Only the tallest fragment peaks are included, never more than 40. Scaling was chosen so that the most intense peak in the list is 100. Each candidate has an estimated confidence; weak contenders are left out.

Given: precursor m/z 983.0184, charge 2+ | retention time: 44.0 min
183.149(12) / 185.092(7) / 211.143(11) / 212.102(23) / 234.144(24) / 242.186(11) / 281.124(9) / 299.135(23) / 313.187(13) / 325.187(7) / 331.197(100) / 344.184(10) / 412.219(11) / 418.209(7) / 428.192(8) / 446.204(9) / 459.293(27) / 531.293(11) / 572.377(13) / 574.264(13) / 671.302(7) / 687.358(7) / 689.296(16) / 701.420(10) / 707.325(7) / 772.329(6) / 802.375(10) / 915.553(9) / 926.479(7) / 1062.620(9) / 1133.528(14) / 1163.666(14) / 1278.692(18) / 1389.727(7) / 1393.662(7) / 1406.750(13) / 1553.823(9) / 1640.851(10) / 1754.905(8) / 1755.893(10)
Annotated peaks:
y2 +SK 234.144
y3 +P 331.197
y4 +K 459.293
y5 +L 572.377
y6 +E 701.420
y8 +TL 915.553
y9 +F 1062.620
y10 +T 1163.666
y11 +D 1278.692
y12 +Q 1406.750
y13 +F 1553.823
y14 +S 1640.851
y15 +N 1754.905
y16^2 +P 926.479
b2 +LP 211.143
b3 +N 325.187
b4 +S 412.219
b7 +FQD 802.375
b12 1393.662
y3-18 313.187
y12-17 1389.727
b10-18 1133.528
a2 183.149
internal PS 185.092
internal PN 212.102
internal LK 242.186
internal PNS-18 281.124
internal PNS 299.135
internal TLE 344.184
internal PNSF 446.204
internal PNSFQ 574.264
Interpretation: LPNSFQDTFTLELKPSK - 99%
Elemental formula: C90H141N21O28
Calculated monoisotopic mass: 1964.0255 Da
Cleavages seen: 14 of 16
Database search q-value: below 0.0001
Source protein: ATP-dependent helicase NAM7 (NAM7, P30771)
Position in protein: 320-336
Taxon: Saccharomyces cerevisiae
Order taken from the database: T10-L11, S16-K17

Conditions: Sample organism: Saccharomyces cerevisiae. The sample: method: Orbitrap Fusion Lumos, C-terminal FLAG tag dataset. Proteolysis: trypsin.